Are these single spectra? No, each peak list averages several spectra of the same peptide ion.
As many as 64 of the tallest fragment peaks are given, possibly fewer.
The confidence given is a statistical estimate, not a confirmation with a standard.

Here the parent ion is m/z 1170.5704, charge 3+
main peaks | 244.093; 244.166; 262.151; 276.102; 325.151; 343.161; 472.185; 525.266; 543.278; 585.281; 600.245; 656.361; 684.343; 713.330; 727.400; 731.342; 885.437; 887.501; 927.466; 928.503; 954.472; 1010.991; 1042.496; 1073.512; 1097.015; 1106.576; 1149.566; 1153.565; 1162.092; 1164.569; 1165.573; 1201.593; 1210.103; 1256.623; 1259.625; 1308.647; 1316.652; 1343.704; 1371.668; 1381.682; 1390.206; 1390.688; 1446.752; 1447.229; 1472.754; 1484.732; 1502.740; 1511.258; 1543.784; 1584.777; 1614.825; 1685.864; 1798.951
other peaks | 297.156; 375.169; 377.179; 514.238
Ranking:
1) ENVM[Oxidation]QLFNVLLGDNHGLDIDTLDKDVAHDSR (prob. 99%)
Formula: C149H237N43O53S
Calculated mass: 3508.6893 Da
Share of listed intensity explained: 49%
Cleavages seen: 20 of 30
Source protein: Glycine dehydrogenase (decarboxylating) (gcvP, P33195)
Residues the ladder does not order: E1-N2, M4-L6, G12-D13, N14-H15, G16-D18, T21-L22, K24-D25, S30-R31
Peak annotations: {"y25^2+ 13C": 1390.688, "y2": 262.151, "y25^2+": 1390.206, "y21^2+": 1153.565, "y20^2+": 1097.015, "y24^2+": 1316.652, "y22^2+": 1210.103, "y8": 927.466, "y23^2+": 1259.625, "y6": 684.343, "y18^2+": 1010.991, "b2": 244.093, "y11": 1256.623, "b4-H2O": 472.185, "b6-H2O": 713.330, "y25-NH3^2+": 1381.682, "y13": 1484.732, "b3-H2O": 325.151, "y12": 1371.668, "b5-H2O": 600.245, "b3": 343.161, "b9-H2O": 1073.512, "y5": 585.281, "b6": 731.342, "y9": 1042.496, "y22-NH3^2+": 1201.593, "internal-M[Oxidation]Q": 276.102, "parent-H2O^3+": 1164.569, "y16^2+": 885.437, "y4": 514.238, "y3": 377.179, "internal-VM[Oxidation]Q": 375.169}

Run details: Organism of origin: Escherichia coli. Fragmentation was carried out by HCD.